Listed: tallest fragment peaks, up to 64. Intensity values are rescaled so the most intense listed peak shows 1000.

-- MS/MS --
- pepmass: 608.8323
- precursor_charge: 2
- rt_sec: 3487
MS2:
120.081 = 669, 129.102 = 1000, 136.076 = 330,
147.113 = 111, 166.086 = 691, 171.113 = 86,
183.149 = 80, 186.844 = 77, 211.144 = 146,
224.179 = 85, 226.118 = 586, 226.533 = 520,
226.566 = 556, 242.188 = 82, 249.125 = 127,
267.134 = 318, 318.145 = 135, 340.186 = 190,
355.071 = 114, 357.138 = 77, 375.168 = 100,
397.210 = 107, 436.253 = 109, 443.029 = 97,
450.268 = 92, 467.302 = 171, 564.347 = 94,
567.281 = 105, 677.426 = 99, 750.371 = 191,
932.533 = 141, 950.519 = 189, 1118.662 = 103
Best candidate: KLPQPLEGSTF (prob. 99%)
PTMs: none; Chemical formula: C56H89N13O17; Calculated monoisotopic mass: 1215.6499 Da; Precursor error: +0.1 ppm; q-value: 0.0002; Source protein: UBC core domain-containing protein (FOMPIDRAFT_1145863, S8E8P4); Order not shown by the fragments: K1-L2, P3-Q4, E7-S9
Peak labels: 120.08 Imm-F | 166.09 y1 | 224.18 b2-H2O | 242.19 b2 | 249.13 y2-H2O | 267.13 y2 | 340.19 internal-PLE | 397.21 internal-PLEG | 436.25 internal-LPQP | 450.27 b4-NH3 | 467.30 b4 | 564.35 b5 | 677.43 b6 | 750.37 y7 | 932.53 b9-H2O | 950.52 b9

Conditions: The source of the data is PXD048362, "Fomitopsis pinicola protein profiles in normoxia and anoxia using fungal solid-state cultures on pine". In terms of species, the sample is from Fomitopsis pinicola. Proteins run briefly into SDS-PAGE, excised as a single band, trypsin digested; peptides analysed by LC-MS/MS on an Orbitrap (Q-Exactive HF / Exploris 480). The proteins underwent trypsin digestion. What were the spectra measured on? Orbitrap Exploris 480.